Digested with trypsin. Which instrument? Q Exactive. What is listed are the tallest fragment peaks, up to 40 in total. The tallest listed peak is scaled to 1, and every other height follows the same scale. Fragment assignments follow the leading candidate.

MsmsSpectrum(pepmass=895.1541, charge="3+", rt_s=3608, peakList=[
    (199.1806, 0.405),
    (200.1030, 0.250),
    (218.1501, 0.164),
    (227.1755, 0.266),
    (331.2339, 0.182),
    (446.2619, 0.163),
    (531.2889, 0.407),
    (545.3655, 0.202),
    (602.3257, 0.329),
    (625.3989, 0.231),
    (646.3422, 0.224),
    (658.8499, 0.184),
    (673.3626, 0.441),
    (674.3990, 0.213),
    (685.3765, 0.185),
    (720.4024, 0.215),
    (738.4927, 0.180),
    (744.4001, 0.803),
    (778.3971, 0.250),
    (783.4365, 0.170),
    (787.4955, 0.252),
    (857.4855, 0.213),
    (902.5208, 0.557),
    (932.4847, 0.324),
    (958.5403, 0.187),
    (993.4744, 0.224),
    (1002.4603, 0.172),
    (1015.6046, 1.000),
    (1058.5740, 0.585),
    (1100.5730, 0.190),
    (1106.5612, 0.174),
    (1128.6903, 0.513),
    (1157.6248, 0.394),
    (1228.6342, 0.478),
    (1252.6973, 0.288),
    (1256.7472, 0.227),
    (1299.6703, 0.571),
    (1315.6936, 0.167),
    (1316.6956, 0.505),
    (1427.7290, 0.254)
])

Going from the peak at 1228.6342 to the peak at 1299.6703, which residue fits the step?
The residue matching the gap of 71.0361 is alanine (A), residue mass 71.0371.

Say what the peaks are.
y9 1015.6046
b14 1299.6703
y8 902.5208
y10 1128.6903
b13 1228.6342
a2 199.1806
b9 932.4847
b2 227.1755
b15 1427.7290
y7 787.4955
b16²⁺ 778.3971
internal-AQ 200.1030
y11 1256.7472
b7 720.4024
y5 545.3655
b11 1100.5730
y3 331.2339
y2 218.1501

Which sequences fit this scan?
LLGLGEHPDPAGAAQQILDLETLLAK
Certainty: probable

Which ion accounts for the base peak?
The ion at m/z 1015.6046 is y9, corresponding to the last 9 residues (LDLETLLAK), charge 1+.

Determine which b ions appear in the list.
b2, b7, b9, b11, b13, b14, b15 and b16.

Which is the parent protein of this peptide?
Zinc metalloendopeptidase (FRAAL4107, Q0RIC1), residues 204 to 229.